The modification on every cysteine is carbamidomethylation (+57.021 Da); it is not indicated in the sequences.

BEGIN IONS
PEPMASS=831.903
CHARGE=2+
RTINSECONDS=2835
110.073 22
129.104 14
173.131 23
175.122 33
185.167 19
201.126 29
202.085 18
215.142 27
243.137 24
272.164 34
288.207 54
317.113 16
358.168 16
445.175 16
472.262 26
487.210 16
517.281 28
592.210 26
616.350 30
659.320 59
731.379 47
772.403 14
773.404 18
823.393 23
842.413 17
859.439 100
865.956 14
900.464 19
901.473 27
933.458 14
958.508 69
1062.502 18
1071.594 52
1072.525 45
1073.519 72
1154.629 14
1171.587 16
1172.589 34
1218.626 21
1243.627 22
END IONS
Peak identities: [(175.122, "y1"), (202.085, "b2"), (288.207, "y2"), (317.113, "b3"), (445.175, "b4"), (517.281, "y4"), (592.210, "b5"), (616.350, "y5"), (731.379, "y6"), (823.393, "precursor-NH3 2+"), (842.413, "y7-NH3"), (859.439, "y7"), (958.508, "y8"), (1071.594, "y9"), (1154.629, "y10-CH4SO"), (1218.626, "y10")]
Proposed sequence: SNDQM(+15.99)LVQDVNDLR, probability 99%
Share of listed intensity explained: 48%; Cleavages seen: 11 of 13
Probable co-eluting peptide: TVAFAVGDGALPSNEGR/2 at m/z 830.93, with b2 201.126, b3 272.164, y6 659.320, y7 772.403, y9 900.464, y12 1171.587

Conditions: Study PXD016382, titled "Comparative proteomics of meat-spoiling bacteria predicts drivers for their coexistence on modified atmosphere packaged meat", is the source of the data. Recorded for this sample: material: bacterial cells; medium: meat simulation medium; time: exponential growth phase. Cleavage enzyme: trypsin. The instrument in this experiment was Q Exactive HF-X; ions were fragmented by HCD.